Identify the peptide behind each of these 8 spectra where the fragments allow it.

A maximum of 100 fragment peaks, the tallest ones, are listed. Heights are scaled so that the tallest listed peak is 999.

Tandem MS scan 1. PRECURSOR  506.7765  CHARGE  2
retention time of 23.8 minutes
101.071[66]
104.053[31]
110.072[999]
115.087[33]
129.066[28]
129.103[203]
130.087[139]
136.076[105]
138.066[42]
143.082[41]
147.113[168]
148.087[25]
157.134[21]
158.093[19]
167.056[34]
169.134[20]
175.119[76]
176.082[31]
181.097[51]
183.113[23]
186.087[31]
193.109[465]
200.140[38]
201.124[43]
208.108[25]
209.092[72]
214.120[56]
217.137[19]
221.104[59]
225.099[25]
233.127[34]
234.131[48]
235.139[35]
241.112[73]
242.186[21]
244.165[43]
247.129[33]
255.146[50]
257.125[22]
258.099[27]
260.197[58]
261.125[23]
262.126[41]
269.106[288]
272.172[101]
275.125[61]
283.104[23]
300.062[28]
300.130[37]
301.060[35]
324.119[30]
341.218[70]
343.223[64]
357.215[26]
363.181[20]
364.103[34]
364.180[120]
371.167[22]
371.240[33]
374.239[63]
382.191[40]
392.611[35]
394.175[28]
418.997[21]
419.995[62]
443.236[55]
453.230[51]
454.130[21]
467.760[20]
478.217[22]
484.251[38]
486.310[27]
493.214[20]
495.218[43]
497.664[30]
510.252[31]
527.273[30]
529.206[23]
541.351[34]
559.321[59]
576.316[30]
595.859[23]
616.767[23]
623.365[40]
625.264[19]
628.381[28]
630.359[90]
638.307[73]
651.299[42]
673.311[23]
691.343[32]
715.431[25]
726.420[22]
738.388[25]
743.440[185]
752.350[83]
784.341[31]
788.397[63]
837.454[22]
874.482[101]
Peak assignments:
  110.072 H immonium
  269.106 b2
  129.103 y1-H2O
  743.440 y6
  147.113 y1
  130.087 y1-NH3
  364.180 b3-H2O
  630.359 y5
  752.350 b6
  241.112 a2
  260.197 y2
  382.191 b3
  104.053 M immonium
  726.420 y6-NH3
  242.186 y2-H2O
Top candidate: MHLWPSLK via the M+1 peak
Confidence in the match: 80%
Other contenders: HMLWPSLK via the M+1 peak (prob. 5%); other (prob. 15%)
Neutral mass: 1011.538 Da (M+1 peak)

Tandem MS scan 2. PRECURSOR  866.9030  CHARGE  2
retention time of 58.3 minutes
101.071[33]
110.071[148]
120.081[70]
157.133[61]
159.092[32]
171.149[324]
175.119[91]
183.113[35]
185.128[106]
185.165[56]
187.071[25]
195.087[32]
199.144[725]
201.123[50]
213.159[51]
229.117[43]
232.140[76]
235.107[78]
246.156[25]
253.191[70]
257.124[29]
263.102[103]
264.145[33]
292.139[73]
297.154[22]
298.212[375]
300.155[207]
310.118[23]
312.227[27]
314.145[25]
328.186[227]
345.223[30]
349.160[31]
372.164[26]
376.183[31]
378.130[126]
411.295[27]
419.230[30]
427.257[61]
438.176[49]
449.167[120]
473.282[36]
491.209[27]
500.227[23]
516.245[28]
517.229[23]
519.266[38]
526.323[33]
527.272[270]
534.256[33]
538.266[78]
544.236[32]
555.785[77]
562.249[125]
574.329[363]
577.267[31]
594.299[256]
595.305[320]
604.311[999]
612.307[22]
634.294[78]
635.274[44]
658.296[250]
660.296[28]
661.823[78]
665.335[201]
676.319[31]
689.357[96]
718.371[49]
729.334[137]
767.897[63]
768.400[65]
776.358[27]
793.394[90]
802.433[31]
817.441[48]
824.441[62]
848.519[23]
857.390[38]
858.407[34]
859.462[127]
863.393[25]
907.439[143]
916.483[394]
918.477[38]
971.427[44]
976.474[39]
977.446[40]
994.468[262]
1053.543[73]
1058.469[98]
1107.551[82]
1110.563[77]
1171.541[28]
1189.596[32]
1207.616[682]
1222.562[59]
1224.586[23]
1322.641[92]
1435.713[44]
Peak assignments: nothing assigned
Top candidate: unassigned
Neutral mass: 1731.791 Da

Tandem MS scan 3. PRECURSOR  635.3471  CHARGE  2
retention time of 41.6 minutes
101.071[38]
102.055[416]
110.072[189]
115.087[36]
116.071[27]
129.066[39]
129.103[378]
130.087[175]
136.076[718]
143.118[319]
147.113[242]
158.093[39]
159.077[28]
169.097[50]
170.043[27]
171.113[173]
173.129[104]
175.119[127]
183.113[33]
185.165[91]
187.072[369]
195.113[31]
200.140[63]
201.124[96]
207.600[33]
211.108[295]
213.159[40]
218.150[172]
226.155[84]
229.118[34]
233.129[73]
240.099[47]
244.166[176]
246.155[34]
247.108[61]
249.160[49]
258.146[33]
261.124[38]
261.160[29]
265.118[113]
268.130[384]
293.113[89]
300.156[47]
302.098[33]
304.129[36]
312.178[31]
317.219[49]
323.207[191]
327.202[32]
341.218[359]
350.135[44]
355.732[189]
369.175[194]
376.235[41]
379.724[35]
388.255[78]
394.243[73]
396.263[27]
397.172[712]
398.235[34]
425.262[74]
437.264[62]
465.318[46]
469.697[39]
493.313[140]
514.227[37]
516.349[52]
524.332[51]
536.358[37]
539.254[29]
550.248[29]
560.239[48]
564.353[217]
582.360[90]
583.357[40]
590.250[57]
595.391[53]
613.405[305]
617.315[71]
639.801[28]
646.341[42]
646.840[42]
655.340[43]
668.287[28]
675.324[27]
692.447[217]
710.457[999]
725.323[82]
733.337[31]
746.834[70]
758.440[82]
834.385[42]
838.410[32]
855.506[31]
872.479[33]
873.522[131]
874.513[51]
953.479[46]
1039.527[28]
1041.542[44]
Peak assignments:
  710.457 y7
  136.076 Y immonium
  397.172 b4
  102.055 E immonium
  268.130 b3
  129.103 y1-H2O
  187.072 int. GE
  143.118 int. AV-CO
  613.405 y6
  211.108 b2
  147.113 y1
  564.353 int. PPKAVA
  369.175 a4
  323.207 int. PPK
  355.732 y7^2
  130.087 y1-NH3
  171.113 int. AV
  218.150 y2
  493.313 int. PPKAV
  873.522 y8
  265.118 int. EY-CO
  201.124 y2-NH3
  293.113 int. EY
  226.155 int. PK
  388.255 y4
  394.243 int. PPKA
  233.129 int. YP-CO
  200.140 y2-H2O
  437.264 y8^2
  516.349 y5
  317.219 y3
  560.239 b5
  953.479 b9
  350.135 int. GEY
  261.124 int. YP
  183.113 a2
  195.113 int. PP
  159.077 int. GE-CO
  396.263 int. PKAV
Top candidate: LN[Ammonia-loss]GEYPPKAVAK
Confidence in the match: 75%
Other contenders: other (prob. 25%)
Neutral mass: 1268.680 Da

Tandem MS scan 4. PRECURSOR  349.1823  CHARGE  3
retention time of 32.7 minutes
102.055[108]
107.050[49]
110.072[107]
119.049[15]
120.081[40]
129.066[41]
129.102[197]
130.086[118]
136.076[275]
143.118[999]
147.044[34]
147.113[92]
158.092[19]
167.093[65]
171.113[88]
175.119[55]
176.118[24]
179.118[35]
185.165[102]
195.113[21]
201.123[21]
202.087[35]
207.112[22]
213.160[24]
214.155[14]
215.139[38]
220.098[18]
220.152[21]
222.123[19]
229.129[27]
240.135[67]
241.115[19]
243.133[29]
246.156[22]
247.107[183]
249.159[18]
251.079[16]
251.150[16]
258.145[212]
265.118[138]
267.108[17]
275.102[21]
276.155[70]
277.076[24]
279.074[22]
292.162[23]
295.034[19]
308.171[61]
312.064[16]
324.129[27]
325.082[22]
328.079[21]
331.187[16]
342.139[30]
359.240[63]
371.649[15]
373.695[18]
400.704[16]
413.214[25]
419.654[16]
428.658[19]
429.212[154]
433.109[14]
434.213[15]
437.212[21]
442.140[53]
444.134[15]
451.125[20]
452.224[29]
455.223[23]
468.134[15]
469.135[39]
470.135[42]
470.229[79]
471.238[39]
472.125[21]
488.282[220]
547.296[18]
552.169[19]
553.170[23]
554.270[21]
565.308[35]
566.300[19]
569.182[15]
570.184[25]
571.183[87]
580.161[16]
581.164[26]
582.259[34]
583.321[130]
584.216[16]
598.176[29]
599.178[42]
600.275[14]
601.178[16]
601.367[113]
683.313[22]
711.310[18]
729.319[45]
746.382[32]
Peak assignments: nothing assigned
Top candidate: no peptide assigned
Neutral mass: 1044.525 Da

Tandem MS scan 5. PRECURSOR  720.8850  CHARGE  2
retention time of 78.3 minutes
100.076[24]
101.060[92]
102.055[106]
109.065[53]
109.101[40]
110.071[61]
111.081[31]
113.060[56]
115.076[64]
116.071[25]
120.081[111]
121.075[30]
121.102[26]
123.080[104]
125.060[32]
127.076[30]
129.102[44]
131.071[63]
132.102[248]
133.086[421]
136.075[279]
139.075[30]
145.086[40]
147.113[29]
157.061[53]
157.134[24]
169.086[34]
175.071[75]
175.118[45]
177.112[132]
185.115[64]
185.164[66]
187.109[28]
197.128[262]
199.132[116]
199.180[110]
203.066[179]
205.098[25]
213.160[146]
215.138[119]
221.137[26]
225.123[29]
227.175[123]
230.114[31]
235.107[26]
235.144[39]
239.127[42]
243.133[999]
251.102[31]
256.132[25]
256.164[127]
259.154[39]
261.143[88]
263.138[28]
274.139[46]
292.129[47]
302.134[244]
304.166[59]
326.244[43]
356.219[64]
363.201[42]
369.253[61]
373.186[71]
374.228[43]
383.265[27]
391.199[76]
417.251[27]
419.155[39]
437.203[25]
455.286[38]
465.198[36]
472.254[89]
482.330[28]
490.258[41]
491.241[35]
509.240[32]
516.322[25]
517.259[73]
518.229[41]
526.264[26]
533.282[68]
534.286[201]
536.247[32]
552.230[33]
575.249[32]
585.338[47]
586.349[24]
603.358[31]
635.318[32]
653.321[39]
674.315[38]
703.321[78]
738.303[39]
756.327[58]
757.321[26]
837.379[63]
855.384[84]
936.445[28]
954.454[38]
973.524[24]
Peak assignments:
  243.133 y2-H2O
  136.075 Y immonium
  132.102 y1
  302.134 b3
  203.066 b2
  256.164 int. GVV
  120.081 F immonium
  102.055 E immonium
  261.143 y2
  855.384 b8
  391.199 int. SFGV
  175.071 a2
  356.219 y3-H2O
  837.379 b8-H2O
  304.166 int. FGV
  292.129 int. SFG
  274.139 a3
  326.244 int. VLL
  374.228 y3
  738.303 b7-H2O
  954.454 b9
  455.286 int. VLLE
  465.198 b4
  552.230 b5
  936.445 b9-H2O
  437.203 a4
Top candidate: SDVYSFGVVLLEL
Confidence in the match: 80%
Other contenders: SDVYSFGVVLLEI (prob. 15%)
Neutral mass: 1439.755 Da

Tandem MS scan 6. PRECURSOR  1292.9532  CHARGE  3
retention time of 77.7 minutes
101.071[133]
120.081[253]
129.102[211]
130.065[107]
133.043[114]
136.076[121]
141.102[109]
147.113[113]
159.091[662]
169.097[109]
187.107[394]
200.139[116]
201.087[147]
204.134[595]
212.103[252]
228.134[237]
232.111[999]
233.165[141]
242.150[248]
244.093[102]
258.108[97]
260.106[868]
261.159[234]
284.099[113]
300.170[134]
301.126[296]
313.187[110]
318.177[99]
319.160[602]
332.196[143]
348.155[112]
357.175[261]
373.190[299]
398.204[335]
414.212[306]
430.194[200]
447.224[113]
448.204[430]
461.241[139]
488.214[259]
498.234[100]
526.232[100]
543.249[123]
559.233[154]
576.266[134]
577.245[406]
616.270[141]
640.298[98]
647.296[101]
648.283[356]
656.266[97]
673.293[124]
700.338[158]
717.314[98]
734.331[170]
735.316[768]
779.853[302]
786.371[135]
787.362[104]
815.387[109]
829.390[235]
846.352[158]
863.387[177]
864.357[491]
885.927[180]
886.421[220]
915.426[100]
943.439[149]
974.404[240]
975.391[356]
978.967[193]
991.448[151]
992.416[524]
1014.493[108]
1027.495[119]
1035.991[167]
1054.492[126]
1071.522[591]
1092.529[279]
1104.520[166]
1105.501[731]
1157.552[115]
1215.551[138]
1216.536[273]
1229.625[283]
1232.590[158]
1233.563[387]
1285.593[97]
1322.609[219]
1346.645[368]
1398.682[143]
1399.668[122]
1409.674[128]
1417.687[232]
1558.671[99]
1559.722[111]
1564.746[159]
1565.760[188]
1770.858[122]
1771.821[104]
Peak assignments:
  232.111 a2
  260.106 b2
  735.316 y7
  1105.501 y10
  159.091 W immonium
  319.160 y3
  204.134 y2
  1071.522 b9
  992.416 y9
  864.357 y8
  448.204 y4
  577.245 y5
  187.107 y2-NH3
  1233.563 y11
  1346.645 y12
  648.283 y6
  975.391 y9-NH3
  414.212 int. LWN
  779.853 b14^2
  373.190 b3
  1092.529 b19^2
  1216.536 y11-NH3
  357.175 int. LDQ
  488.214 b4
  120.081 F immonium
  242.150 int. LQ
  974.404 y9-H2O
  228.134 int. NL
  829.390 b15^2
  1417.687 y13
  886.421 b16^2 13C
  129.102 y1-H2O
  430.194 y4-H2O
  978.967 b17^2
  1565.760 y14 13C
  885.927 b16^2
  1035.991 b18^2
  1564.746 y14
  700.338 y13-H2O^2
  846.352 y8-H2O
  559.233 y5-H2O
  201.087 int. AE
  332.196 int. FAL
  616.270 b5
  461.241 int. LEFA
  1215.551 y11-H2O
  786.371 b7
  300.170 int. LW
  101.071 Q immonium
  1054.492 b9-NH3
  673.293 b6
  1770.858 b16
  1399.668 y13-H2O
  200.139 int. NL-CO
  133.043 a1
  147.113 y1
  348.155 int. EFA
  313.187 int. ALQ
  244.093 int. DQ
  915.426 b8
  258.108 int. QE
  656.266 b6-NH3
Top candidate: C[Carbamidomethyl]VLDQGIERPSMGDVLWNLEFALQLQESAEEN[Deamidated]GK
Confidence in the match: 98%
Chemical formula: C167H262N44O58S2
Mass error: +0.8 ppm
Cleavages seen: 28 of 33
Neutral mass: 3875.838 Da

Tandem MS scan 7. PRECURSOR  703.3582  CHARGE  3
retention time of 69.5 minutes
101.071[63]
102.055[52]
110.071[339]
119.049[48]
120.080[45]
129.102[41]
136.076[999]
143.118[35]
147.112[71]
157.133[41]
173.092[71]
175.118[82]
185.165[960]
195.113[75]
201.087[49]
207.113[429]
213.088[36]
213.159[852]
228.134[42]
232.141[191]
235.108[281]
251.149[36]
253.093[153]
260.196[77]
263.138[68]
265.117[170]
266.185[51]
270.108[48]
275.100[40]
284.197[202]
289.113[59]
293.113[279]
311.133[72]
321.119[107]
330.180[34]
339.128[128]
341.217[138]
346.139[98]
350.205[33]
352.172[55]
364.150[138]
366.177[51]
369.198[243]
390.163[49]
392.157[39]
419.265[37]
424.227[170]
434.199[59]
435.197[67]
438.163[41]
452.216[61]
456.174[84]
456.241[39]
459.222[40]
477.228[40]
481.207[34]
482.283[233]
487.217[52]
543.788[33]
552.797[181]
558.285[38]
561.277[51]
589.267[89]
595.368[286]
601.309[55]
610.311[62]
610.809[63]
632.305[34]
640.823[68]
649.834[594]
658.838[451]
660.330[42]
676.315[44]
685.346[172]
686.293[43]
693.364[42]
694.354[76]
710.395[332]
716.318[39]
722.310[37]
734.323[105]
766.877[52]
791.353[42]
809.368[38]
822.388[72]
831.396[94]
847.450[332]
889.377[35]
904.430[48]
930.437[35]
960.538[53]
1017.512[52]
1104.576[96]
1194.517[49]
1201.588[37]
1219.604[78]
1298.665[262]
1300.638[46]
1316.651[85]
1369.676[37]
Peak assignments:
  136.076 Y immonium
  185.165 a2
  213.159 b2
  649.834 y12^2
  207.113 int. AY-CO
  110.071 H immonium
  847.450 y7
  710.395 y6
  595.368 y5
  235.108 int. AY
  293.113 int. YE
  1298.665 y12
  369.198 y3
  482.283 y4
  284.197 b3
  232.141 y2
  552.797 y10^2
  685.346 y13^2
  265.117 int. YE-CO
  424.227 y7^2
  253.093 int. HD
  364.150 int. AYE
  339.128 int. PN[Ammonia-loss]GS
  346.139 int. AYE-H2O
  1104.576 y10
  831.396 y15^2
  589.267 int. PN[Ammonia-loss]GSLH
  456.174 int. YEY
  175.118 y1
  822.388 y15-H2O^2
  640.823 y12-H2O^2
  452.216 int. PN[Ammonia-loss]GSL
  601.309 y11^2
  352.172 y3-NH3
  960.538 y8
  102.055 E immonium
  766.877 y14^2
  266.185 b3-H2O
  366.177 int. LHD
  904.430 y16-NH3^2
  693.364 y6-NH3
  438.163 int. YEY-H2O
  275.100 int. YE-H2O
  558.285 b5-H2O
  1369.676 y13
  1201.588 y11
  251.149 int. LH
  930.437 b17-NH3^2
  543.788 y10-H2O^2
Top candidate: VLAYEYAPN[Ammonia-loss]GSLHDILHGR
Confidence in the match: 75%
Other contenders: other (prob. 25%)
Neutral mass: 2107.053 Da

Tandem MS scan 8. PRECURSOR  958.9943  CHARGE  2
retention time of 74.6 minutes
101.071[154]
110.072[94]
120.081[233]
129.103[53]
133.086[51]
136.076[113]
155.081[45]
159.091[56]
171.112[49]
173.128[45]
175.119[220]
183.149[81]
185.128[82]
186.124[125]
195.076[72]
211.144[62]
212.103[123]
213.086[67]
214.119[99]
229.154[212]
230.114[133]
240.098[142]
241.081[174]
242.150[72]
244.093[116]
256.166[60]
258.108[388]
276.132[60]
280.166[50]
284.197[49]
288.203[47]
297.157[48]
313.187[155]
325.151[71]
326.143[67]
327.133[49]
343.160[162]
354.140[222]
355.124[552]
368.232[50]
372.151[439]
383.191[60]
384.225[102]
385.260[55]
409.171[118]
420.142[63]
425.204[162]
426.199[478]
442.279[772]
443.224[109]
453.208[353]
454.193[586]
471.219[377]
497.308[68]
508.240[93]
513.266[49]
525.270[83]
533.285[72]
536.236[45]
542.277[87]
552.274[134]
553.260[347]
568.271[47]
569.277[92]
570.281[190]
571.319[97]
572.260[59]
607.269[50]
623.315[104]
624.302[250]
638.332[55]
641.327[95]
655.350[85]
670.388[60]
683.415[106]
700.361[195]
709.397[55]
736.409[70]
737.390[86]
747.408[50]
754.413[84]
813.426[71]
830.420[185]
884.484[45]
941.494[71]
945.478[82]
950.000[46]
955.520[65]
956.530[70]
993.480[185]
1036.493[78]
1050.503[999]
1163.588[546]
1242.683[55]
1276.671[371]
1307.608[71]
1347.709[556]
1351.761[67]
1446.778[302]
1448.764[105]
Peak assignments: nothing assigned
Top candidate: not identified
Neutral mass: 1915.974 Da

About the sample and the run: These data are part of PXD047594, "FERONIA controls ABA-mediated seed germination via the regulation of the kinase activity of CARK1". The analysed material came from Arabidopsis thaliana. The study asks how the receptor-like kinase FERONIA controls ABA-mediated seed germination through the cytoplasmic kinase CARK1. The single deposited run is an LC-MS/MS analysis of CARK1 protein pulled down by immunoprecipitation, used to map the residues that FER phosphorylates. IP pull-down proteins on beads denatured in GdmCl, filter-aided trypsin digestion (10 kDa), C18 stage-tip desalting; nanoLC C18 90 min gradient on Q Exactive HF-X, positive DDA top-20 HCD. Experimental condition: material: immunoprecipitated protein; extract: immunoprecipitation, tryptic digest. The proteins were cleaved with trypsin. Fragmentation was done with HCD.